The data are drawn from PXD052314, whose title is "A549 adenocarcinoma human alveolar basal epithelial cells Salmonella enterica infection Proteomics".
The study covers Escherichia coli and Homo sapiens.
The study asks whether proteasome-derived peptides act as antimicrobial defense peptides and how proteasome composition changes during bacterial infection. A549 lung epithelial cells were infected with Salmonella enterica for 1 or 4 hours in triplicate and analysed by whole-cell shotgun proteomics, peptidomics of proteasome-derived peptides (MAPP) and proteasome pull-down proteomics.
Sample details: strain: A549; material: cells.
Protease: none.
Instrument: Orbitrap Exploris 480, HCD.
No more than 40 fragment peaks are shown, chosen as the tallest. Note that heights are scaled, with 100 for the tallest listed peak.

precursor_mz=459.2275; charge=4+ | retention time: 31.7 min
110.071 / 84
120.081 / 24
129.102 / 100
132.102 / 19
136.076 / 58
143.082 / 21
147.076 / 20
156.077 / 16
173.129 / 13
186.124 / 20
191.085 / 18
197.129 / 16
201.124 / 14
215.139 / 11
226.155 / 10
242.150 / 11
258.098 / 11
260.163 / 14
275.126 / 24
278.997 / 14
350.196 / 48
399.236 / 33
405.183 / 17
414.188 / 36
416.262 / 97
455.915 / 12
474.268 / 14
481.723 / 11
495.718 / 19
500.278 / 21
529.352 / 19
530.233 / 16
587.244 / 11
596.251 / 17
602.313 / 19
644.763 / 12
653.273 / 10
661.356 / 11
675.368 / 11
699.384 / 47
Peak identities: y1+ +L 132.10, y2+ +Q 260.16, y3+ +R 416.26, y4+ +I 529.35, b2+ +HH 275.13, b6++ 414.19, b7++ +Y 495.72, b9++ +SN 596.25, b10++ +N 653.27, y2-H2O+ 242.15, y3-NH3+ 399.24, b6-H2O++ 405.18, b8-H2O++ 530.23, b9-H2O++ 587.24, b10-NH3++ 644.76, imm(H) 110.07, imm(Y) 136.08
Interpretation: HHWHTQYSNNIRQL (confident)
Chemical formula: C81H116N28O22
Theoretical neutral mass: 1832.8819 Da
Bond coverage: 8 of 13
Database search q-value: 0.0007
Species: Homo sapiens
Stretches of unproven order: W3-Q6, S8-N9